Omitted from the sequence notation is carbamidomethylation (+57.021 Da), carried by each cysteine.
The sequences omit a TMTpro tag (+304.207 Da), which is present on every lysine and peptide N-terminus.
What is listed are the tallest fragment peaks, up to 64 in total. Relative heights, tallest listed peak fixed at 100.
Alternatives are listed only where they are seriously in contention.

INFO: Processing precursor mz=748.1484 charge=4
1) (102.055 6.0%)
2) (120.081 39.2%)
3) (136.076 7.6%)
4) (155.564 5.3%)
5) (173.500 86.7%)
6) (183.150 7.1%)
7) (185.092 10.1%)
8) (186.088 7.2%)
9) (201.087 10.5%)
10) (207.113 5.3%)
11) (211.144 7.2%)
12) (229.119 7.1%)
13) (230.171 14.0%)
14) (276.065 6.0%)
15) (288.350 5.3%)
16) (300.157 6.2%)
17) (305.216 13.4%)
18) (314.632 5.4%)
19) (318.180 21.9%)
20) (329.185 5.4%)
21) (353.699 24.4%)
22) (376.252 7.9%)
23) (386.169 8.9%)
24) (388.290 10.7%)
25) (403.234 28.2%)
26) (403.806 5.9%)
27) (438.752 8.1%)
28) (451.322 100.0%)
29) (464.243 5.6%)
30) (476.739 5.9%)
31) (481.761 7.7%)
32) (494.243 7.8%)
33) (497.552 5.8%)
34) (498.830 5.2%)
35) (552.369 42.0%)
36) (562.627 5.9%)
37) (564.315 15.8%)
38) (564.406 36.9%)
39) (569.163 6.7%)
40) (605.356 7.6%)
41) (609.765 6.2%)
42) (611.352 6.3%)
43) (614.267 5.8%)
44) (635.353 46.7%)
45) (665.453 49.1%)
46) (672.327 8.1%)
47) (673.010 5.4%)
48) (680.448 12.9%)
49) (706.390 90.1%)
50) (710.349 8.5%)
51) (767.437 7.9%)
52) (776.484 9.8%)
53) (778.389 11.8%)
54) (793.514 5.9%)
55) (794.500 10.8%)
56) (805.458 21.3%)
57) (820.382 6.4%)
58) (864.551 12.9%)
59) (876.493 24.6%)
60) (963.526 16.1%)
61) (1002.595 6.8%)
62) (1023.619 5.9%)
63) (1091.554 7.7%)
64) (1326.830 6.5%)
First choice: AGMAAVASPISNCDLESFAQTLK
Confidence in the match: 99%
Mods: only the fixed ones
Chemical formula: C117[13C]14H215N29[15N]4O41S2
Matched intensity: 53%
Organism: Mus musculus
Measured neutral mass: 2988.564 Da
Ion assignments:
102.055  Imm-E
120.081  Imm-F
183.150  int. PI-CO
185.092  int. SP
211.144  int. PI
229.119  int. DL
276.065  int. CD
305.216  intact tag
329.185  int. AVAS
376.252  b1
451.322  y1
564.315  b3
564.406  y2
635.353  b4
665.453  y3
706.390  b5
776.484  y4-NH3
793.514  y4
805.458  b6
864.551  y5
876.493  b7
963.526  b8

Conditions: This sample is of Mus musculus origin. The proteins underwent trypsin digestion. Acquired on Orbitrap Fusion with HCD.